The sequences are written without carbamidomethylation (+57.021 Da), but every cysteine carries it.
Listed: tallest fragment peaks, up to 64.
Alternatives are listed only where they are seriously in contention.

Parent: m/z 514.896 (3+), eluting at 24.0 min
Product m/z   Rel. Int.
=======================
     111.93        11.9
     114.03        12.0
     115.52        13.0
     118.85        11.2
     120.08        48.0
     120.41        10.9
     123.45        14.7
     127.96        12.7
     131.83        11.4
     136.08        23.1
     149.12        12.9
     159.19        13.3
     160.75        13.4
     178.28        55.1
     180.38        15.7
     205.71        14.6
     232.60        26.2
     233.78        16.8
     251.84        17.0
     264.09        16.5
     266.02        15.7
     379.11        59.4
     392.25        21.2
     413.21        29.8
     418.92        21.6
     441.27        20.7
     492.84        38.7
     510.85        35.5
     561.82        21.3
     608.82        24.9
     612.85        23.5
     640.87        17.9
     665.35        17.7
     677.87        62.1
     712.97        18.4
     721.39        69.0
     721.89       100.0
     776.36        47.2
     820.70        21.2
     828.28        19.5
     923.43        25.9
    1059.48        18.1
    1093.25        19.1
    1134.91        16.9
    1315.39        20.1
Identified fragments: 120.08 = Imm-F, 379.11 = b3, 413.21 = y3, 776.36 = y6, 923.43 = y7
Likeliest peptide: CAM(ox)LQFSEFHEK
Est. probability: 90%
Chemical formula: C67H99N17O21S2; Calculated mass: 1541.6643 Da; Matched intensity: 18%; Cleavages seen: 4 of 11; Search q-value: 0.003; Source protein: Dual E2 ubiquitin-conjugating enzyme/E3 ubiquitin-protein ligase BIRC6 (BIRC6, Q9NR09); Residues: 1319-1330; Organism: Homo sapiens; Order not shown by the fragments: C1-M3, L4-Q5, S7-F9, H10-K12

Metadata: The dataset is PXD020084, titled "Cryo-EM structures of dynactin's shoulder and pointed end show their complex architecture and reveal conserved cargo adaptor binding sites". Biological source: Homo sapiens. Recorded for this sample: run type: fraction series; material: purified dynactin complex from brain; treatment: BS3 crosslinking; dose: 1.5 mM BS3; time: 2 hours crosslinking at 4 °C; extract: strong cation exchange crosslink enrichment; fraction: SCX fractions 16-17. Digest: trypsin. What were the spectra measured on? Orbitrap Fusion Lumos.